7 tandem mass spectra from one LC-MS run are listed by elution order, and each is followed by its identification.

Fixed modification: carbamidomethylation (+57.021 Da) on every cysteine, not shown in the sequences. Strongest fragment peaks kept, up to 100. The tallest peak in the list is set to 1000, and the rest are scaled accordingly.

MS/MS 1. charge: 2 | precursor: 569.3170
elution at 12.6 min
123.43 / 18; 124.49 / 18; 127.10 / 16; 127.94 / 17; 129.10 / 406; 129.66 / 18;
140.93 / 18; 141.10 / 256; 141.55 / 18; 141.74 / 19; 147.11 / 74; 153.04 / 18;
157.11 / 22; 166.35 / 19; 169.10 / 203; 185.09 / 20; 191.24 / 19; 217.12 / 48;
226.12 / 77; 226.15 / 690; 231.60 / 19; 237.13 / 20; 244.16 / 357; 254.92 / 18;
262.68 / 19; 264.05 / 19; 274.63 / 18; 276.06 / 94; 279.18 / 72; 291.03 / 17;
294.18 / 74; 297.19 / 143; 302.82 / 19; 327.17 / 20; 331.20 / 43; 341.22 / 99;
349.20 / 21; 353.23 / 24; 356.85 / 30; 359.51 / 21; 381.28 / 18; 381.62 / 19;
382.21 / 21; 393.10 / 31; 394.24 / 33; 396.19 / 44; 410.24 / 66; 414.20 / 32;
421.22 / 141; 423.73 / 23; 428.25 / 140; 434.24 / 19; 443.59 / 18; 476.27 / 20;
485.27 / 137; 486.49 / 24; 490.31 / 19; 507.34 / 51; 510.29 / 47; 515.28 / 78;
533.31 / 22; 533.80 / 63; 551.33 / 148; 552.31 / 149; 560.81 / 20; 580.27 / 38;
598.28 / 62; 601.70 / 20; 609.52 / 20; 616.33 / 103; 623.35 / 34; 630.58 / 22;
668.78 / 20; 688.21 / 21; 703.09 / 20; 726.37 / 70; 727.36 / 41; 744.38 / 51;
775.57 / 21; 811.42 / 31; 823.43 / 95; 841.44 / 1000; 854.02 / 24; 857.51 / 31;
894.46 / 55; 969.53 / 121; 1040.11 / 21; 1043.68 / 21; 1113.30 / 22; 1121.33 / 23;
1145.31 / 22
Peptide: APKPQTSPSPK
P(correct): 99%
Next best: none close
Fragment ions: y1 147.11 | y2 244.16 | y3 331.20 | y4 428.25 | y5 515.28 | y6 616.33 | y7 744.38 | y8 841.44 | y8++ 421.22 | y9 969.53 | y9++ 485.27 | y10++ 533.80 | b2 169.10 | b3 297.19 | b4 394.24 | b6 623.35 | b9 894.46 | y1-H2O 129.10 | y2-H2O 226.15 | y4-H2O 410.24 | y7-H2O 726.37 | y7-NH3 727.36 | y8-H2O 823.43 | y9-H2O++ 476.27 | b3-H2O 279.18 | a2 141.10 | int. SP 185.09 | int. PQ 226.12 | int. PQT 327.17 | int. PQTS 414.20 | int. PKPQT 552.31 | int. PQTSPS 598.28

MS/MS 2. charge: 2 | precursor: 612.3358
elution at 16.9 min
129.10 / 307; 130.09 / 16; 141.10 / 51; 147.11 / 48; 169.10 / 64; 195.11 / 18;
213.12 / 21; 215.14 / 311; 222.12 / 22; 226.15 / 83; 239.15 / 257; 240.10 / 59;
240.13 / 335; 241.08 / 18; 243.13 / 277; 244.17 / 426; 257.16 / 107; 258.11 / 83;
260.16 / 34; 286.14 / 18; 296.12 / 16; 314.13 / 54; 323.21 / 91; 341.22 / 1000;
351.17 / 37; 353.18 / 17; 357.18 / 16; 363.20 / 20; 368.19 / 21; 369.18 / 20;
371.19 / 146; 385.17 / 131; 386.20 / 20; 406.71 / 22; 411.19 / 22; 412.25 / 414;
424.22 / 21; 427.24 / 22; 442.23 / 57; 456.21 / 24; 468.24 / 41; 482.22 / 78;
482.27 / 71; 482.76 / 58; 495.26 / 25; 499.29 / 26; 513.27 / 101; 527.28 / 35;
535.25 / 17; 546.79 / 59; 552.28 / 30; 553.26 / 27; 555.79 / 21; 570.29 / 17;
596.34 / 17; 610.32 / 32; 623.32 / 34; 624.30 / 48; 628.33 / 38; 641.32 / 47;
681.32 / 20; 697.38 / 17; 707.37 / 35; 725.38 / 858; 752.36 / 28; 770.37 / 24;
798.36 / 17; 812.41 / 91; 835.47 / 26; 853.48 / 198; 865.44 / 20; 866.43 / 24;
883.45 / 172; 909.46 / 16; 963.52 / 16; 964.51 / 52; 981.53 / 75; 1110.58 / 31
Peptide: LEQKPTDAPPK
P(correct): 99%
Next best: none close
Fragment ions: y1 147.11 | y2 244.17 | y3 341.22 | y4 412.25 | y5 527.28 | y6 628.33 | y7 725.38 | y7++ 363.20 | y8 853.48 | y8++ 427.24 | y9 981.53 | y10 1110.58 | y10++ 555.79 | b2 243.13 | b3 371.19 | b4 499.29 | b5 596.34 | b6 697.38 | b7 812.41 | b7++ 406.71 | b8 883.45 | b8++ 442.23 | y1-H2O 129.10 | y1-NH3 130.09 | y2-H2O 226.15 | y3-H2O 323.21 | y6-H2O 610.32 | y7-H2O 707.37 | y8-H2O 835.47 | y9-H2O 963.52 | y9-NH3 964.51 | y9-NH3++ 482.76 | y10-H2O++ 546.79 | b3-H2O 353.18 | b8-H2O 865.44 | b8-NH3 866.43 | a2 215.14 | int. AP-CO 141.10 | int. AP 169.10 | int. PP 195.11 | int. EQ-H2O 240.10 | int. QK 257.16 | int. EQ 258.11 | int. PTD-H2O 296.12 | int. PTD 314.13 | int. EQK-H2O 368.19 | int. PTDA 385.17 | int. EQK 386.20 | int. PTDAP 482.22

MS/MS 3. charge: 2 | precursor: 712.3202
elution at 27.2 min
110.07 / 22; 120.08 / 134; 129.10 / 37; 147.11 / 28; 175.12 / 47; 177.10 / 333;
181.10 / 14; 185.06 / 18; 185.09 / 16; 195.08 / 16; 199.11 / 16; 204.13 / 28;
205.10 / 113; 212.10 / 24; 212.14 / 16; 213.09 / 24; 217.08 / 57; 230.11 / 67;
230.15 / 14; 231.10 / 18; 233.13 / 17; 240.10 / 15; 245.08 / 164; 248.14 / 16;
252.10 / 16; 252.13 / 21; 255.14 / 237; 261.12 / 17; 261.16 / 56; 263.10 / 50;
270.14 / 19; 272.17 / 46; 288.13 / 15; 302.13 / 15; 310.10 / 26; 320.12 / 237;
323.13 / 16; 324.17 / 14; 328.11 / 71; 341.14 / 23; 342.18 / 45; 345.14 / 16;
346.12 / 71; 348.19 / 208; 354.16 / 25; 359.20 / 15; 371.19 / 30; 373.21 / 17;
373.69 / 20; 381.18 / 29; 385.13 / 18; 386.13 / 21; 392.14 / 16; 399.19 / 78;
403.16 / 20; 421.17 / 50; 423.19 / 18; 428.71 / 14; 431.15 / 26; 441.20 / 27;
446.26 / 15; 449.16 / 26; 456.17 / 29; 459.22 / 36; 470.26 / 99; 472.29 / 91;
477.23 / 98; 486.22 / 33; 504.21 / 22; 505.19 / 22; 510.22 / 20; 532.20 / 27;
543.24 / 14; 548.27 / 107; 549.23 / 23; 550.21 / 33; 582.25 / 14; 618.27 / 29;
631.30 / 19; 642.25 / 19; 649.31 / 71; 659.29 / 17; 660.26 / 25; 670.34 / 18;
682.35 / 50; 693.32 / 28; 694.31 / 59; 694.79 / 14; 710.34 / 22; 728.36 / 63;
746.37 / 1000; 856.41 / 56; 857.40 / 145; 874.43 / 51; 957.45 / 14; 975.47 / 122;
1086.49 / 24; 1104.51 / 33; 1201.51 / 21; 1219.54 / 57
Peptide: GFDETQPTAESGGK
P(correct): 99%
Next best: none close
Fragment ions: y1 147.11 | y2 204.13 | y3 261.16 | y4 348.19 | y5 477.23 | y6 548.27 | y7 649.31 | y8 746.37 | y8++ 373.69 | y9 874.43 | y10 975.47 | y11 1104.51 | y12 1219.54 | b2 205.10 | b3 320.12 | b4 449.16 | b5 550.21 | y1-H2O 129.10 | y5-H2O 459.22 | y7-H2O 631.30 | y8-H2O 728.36 | y9-H2O 856.41 | y9-NH3 857.40 | y9-H2O++ 428.71 | b4-H2O 431.15 | b5-H2O 532.20 | b6-H2O 660.26 | a2 177.10 | a4 421.17 | int. PT-H2O 181.10 | int. PT 199.11 | int. TQ-H2O 212.10 | int. ET-H2O 213.09 | int. ES 217.08 | int. TQ 230.11 | int. ET 231.10 | int. DE 245.08 | int. PTA-H2O 252.13 | int. FD 263.10 | int. PTA 270.14 | int. TAE 302.13 | int. DET-H2O 328.11 | int. AESG 345.14 | int. DET 346.12 | int. FDE 392.14 | int. PTAE 399.19 | int. PTAES 486.22 | int. PTAESG 543.24 | F immonium 120.08

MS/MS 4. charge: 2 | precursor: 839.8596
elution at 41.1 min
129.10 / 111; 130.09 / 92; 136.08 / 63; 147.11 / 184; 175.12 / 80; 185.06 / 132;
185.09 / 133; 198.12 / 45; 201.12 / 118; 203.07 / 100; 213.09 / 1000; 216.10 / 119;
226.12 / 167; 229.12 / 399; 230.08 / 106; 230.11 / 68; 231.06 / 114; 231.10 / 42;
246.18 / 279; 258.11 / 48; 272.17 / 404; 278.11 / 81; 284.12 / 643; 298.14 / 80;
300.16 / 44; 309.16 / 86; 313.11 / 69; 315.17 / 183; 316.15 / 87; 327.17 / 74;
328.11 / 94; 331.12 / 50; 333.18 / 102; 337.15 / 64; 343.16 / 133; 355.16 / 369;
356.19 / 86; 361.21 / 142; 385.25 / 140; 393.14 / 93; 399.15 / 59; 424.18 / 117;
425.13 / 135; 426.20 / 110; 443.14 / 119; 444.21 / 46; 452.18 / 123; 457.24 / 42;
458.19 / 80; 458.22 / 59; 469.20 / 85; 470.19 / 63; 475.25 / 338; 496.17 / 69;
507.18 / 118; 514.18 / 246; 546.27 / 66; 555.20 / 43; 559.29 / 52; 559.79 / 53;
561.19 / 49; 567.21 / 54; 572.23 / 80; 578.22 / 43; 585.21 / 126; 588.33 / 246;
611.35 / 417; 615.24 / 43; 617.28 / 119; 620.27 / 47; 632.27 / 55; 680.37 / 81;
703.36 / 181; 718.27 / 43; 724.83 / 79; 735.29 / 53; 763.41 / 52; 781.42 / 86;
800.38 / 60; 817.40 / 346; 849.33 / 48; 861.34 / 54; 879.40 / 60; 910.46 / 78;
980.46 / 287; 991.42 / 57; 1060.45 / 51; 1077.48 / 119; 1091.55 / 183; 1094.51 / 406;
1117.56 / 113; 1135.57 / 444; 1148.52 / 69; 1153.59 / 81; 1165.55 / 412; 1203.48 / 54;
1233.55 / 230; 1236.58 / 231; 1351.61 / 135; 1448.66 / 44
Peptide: DDPDAANYNDINDVK
P(correct): 99%
Next best: none close
Fragment ions: y1 147.11 | y2 246.18 | y3 361.21 | y4 475.25 | y5 588.33 | y6 703.36 | y7 817.40 | y8 980.46 | y9 1094.51 | y10 1165.55 | y11 1236.58 | y12 1351.61 | y13 1448.66 | y13++ 724.83 | b2 231.06 | b3 328.11 | b4 443.14 | b5 514.18 | b6 585.21 | y1-H2O 129.10 | y1-NH3 130.09 | y4-H2O 457.24 | y4-NH3 458.22 | y7-NH3 800.38 | y9-NH3 1077.48 | y10-NH3 1148.52 | b4-H2O 425.13 | b5-H2O 496.17 | b6-H2O 567.21 | a2 203.07 | int. DAA 258.11 | int. PDA 284.12 | int. NDI 343.16 | int. PDAA 355.16 | int. YND 393.14 | int. DPDA 399.15 | int. DIND 458.19 | int. PDAAN 469.20 | int. NYND 507.18 | int. PDAANY 632.27 | Y immonium 136.08

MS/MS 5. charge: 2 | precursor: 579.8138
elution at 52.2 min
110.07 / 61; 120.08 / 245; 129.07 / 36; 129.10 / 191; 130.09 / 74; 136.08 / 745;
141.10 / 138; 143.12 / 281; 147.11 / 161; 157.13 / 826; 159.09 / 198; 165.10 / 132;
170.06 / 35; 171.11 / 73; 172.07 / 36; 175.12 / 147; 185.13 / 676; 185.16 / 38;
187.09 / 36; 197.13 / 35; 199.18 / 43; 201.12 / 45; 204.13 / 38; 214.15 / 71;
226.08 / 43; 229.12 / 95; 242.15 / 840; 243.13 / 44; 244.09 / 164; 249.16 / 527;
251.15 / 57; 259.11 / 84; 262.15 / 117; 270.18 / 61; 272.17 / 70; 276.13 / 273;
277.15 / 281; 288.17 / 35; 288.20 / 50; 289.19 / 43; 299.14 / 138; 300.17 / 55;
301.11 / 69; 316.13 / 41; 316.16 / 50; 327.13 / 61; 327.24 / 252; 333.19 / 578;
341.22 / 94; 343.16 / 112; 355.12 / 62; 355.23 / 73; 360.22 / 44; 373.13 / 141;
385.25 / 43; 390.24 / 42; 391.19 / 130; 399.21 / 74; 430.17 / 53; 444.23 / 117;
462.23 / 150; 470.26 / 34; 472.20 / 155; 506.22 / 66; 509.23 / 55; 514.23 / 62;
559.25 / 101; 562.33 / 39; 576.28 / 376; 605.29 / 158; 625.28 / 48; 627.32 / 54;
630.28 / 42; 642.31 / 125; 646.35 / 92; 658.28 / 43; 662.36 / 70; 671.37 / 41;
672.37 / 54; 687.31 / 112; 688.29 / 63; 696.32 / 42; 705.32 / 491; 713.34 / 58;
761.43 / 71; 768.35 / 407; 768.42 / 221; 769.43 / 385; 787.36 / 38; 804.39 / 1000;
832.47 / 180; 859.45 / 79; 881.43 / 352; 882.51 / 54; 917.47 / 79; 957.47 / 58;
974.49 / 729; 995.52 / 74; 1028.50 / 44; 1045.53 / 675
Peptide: IAGIVENEWK
P(correct): 99%
Next best: none close
Fragment ions: y1 147.11 | y2 333.19 | y3 462.23 | y4 576.28 | y5 705.32 | y6 804.39 | y7 917.47 | y8 974.49 | y9 1045.53 | b2 185.13 | b3 242.15 | b4 355.23 | y1-H2O 129.10 | y1-NH3 130.09 | y2-NH3 316.16 | y3-H2O 444.23 | y4-NH3 559.25 | y5-H2O 687.31 | y5-NH3 688.29 | y6-NH3 787.36 | y8-NH3 957.47 | y9-NH3 1028.50 | a2 157.13 | a3 214.15 | a4 327.24 | int. AG 129.07 | int. GI-CO 143.12 | int. GI 171.11 | int. VE-CO 201.12 | int. EN-H2O 226.08 | int. VE 229.12 | int. EN 244.09 | int. GIV 270.18 | int. EW 316.13 | int. AGIV 341.22 | int. VEN 343.16 | int. ENE-H2O 355.12 | int. ENE 373.13 | int. NEW 430.17 | int. VENE 472.20 | W immonium 159.09

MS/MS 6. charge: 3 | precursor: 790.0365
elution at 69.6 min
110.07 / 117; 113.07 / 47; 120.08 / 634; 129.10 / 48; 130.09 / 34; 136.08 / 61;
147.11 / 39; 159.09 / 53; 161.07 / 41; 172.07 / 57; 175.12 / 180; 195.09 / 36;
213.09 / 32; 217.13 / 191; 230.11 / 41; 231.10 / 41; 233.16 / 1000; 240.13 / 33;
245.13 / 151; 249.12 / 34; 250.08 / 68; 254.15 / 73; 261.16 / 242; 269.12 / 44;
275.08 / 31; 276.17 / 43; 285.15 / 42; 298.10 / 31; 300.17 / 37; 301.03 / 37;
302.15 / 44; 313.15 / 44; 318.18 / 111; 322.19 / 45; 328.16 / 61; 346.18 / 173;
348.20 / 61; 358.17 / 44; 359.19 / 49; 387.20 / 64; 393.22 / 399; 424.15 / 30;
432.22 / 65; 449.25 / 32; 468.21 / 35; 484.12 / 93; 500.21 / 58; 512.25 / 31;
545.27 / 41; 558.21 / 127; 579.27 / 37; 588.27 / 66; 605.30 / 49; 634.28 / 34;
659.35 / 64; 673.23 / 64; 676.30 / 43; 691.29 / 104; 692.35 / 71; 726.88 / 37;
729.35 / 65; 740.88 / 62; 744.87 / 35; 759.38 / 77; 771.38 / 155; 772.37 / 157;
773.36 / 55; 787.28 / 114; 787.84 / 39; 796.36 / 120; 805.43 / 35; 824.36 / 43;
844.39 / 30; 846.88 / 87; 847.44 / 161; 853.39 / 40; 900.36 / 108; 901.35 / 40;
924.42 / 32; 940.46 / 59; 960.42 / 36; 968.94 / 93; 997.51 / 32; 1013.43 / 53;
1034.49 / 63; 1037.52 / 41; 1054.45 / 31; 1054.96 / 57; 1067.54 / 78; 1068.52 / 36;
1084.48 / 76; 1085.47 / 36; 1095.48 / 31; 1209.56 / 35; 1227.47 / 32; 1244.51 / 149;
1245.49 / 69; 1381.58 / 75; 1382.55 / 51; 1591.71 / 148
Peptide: FIGNPFTPLHCAIINDHGNCA
P(correct): 99%
Next best: none close
Fragment ions: y2 250.08 | y5 558.21 | y6 673.23 | y7 787.28 | y8 900.36 | y10 1084.48 | y11 1244.51 | y12 1381.58 | y12++ 691.29 | y14 1591.71 | y14++ 796.36 | y15++ 846.88 | y17++ 968.94 | b2 261.16 | b3 318.18 | b4 432.22 | y14-NH3++ 787.84 | b3-H2O 300.17 | b5-NH3 512.25 | b7-H2O 759.38 | a2 233.16 | int. GN 172.07 | int. HG 195.09 | int. PF-CO 217.13 | int. PF 245.13 | int. FT 249.12 | int. GNP 269.12 | int. NC 275.08 | int. IGN 285.15 | int. HC 298.10 | int. PFT-H2O 328.16 | int. PFT 346.18 | int. PLH 348.20 | int. NDHG 424.15 | int. TPLH 449.25 | int. PLHCA 579.27 | int. PLHCAI 692.35 | H immonium 110.07 | F immonium 120.08

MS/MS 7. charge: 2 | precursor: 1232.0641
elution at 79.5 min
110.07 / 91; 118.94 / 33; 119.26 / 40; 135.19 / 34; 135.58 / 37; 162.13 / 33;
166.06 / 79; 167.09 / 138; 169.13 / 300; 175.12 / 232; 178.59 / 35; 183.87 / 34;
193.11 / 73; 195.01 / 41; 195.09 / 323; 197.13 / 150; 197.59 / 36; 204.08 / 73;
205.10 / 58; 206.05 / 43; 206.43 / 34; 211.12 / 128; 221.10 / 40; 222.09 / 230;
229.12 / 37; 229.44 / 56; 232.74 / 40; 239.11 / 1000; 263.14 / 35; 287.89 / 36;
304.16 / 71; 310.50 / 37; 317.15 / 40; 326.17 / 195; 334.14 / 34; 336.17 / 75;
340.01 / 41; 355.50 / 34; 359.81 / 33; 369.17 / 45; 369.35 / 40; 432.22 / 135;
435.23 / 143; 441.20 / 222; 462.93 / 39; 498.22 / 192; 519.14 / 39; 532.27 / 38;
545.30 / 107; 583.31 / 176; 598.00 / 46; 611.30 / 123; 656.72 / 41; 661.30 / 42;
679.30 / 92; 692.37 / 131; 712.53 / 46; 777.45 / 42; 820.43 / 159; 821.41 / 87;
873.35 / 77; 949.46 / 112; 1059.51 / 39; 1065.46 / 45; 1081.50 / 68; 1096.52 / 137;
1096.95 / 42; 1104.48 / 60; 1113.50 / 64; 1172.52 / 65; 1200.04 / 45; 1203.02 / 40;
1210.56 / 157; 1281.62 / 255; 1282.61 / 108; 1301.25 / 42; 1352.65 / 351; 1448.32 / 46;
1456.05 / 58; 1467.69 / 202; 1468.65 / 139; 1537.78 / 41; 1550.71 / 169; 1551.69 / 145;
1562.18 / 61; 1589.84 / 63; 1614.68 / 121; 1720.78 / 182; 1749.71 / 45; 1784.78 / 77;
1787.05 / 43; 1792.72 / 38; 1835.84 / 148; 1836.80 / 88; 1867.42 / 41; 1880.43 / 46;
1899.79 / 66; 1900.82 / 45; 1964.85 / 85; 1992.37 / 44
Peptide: THPVEDGIM[Oxidation]DAANFEQFLQER
P(correct): 99%
Next best: none close
Fragment ions: y1 175.12 | y2 304.16 | y3 432.22 | y4 545.30 | y5 692.37 | y6 820.43 | y10 1281.62 | y11 1352.65 | y12 1467.69 | b2 239.11 | b3 336.17 | b4 435.23 | b6 679.30 | y13-CH4SO 1550.71 | y19-NH3++ 1104.48 | b2-H2O 221.10 | b17-H2O 1900.82 | a2 211.12 | int. PVE 326.17 | int. PVED 441.20 | int. PVEDG 498.22 | int. PVEDGI 611.30 | H immonium 110.07

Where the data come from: Organism of origin: Homo sapiens. Sample details: clinical group: histologically normal; time: adult; material: B cells; extract: basic reversed-phase peptide fractionation; method: basic reversed-phase fractionation, LTQ Orbitrap Elite; fraction: 11. Fragmented by HCD.